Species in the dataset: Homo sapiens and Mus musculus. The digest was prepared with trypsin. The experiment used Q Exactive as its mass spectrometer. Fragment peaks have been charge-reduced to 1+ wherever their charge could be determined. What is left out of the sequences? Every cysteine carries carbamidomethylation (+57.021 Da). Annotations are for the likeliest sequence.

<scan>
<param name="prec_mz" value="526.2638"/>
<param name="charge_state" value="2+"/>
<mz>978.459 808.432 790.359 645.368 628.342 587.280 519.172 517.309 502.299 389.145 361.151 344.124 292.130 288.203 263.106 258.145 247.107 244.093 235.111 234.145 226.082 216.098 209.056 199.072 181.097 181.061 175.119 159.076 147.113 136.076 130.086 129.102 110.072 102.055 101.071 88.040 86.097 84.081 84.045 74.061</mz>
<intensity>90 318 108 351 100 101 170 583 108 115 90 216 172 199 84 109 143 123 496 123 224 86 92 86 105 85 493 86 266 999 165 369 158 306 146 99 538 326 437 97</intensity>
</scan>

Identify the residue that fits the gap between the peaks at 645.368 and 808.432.
gap=163.064; residue=tyrosine (Y); residue mass=163.063

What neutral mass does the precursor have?
Multiplying (m/z − 1.00728) by 2 gives a neutral mass of 1050.513 Da.

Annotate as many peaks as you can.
[(175.119, "y1 +R"), (288.203, "y2 +L"), (517.309, "y4 +TQ"), (645.368, "y5 +Q"), (808.432, "y6 +Y"), (244.093, "b2 +EN"), (628.342, "y5-NH3"), (226.082, "b2-H2O"), (389.145, "b3-H2O"), (102.055, "a1"), (216.098, "a2"), (292.130, "internal YQ"), (74.061, "immonium T"), (84.045, "immonium E-H2O"), (86.097, "immonium L/I"), (101.071, "immonium Q"), (136.076, "immonium Y")]

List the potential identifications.
ENYQTQLR, probability 99%

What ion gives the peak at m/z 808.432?
m/z 808.432 is identified as y6, representing the last 6 residues (YQTQLR), charge 1+.

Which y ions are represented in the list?
y1, y2, y4, y5 and y6.